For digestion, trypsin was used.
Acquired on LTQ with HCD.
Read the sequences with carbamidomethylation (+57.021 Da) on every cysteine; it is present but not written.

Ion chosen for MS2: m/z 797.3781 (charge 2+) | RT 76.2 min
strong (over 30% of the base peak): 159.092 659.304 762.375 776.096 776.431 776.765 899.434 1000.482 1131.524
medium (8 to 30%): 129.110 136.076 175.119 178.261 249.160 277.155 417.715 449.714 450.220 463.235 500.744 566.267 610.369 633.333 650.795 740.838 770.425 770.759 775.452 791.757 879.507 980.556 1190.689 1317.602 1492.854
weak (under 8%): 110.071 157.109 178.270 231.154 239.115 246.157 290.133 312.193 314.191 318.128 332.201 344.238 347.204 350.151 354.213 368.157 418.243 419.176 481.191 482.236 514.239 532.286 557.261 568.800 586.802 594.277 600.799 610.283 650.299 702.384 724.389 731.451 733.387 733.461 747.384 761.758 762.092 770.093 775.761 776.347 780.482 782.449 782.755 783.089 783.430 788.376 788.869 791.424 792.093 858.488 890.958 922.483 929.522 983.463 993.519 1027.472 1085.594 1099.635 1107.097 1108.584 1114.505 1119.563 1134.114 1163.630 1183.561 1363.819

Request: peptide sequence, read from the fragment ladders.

The 2+ precursor ion, m/z 797.3781, has neutral mass 1592.742 Da.

y ions, from the C-terminus, starting at water plus a proton (19.018):
y1 175.119: +156.101 = R
y2 246.157: +71.038 = A
y3 347.204: +101.047 = T
y4 418.243: +71.039 = A
y5 532.286: +114.043 = N
y6 633.333: +101.047 = T
y7 762.375: +129.042 = E
y8 899.434: +137.059 = H
y9 1000.482: +101.048 = T
y10 1131.524: +131.042 = M
y11 1317.602: +186.078 = W
Last y -> MH+ (whole peptide): 276.15 = possibly L/I + Y

b ions in order from the N-terminus, measured from a proton (1.007):
b2 277.155: +276.148 = possibly L/I + Y
b3 463.235: +186.080 = W
b4 594.277: +131.042 = M

So far the sequence reads {276.148}WMTHETNATAR, with masses in place of the unread parts.

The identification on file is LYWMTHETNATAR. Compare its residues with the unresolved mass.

276.148: LY, 276.147 by calculation
Total: 1592.741 Da calculated, 1592.742 Da from the precursor.

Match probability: 0.99
Assignments: {"y9": 1000.482, "y8": 899.434, "y10": 1131.524, "imm. W": 159.092, "y11^2": 659.304, "y7": 762.375, "y11": 1317.602, "y1": 175.119, "y8^2": 450.220, "a2": 249.160, "y6": 633.333, "b3": 463.235, "y9^2": 500.744, "b2": 277.155, "y11-NH3^2": 650.795, "y12^2": 740.838, "y10^2": 566.267, "imm. Y": 136.076, "int YW": 350.151, "parent-NH3^2": 788.869, "int WM-CO": 290.133, "y11-H2O^2": 650.299, "parent-H2O^2": 788.376, "int WM": 318.128, "imm. H": 110.071, "y10-H2O^2": 557.261, "y1-H2O": 157.109, "y3": 347.204, "y5": 532.286, "y9-NH3": 983.463, "int YWM": 481.191, "y10-NH3": 1114.505, "y2": 246.157, "int WMT": 419.176, "y4": 418.243, "b4": 594.277, "int TH": 239.115, "int THE": 368.157}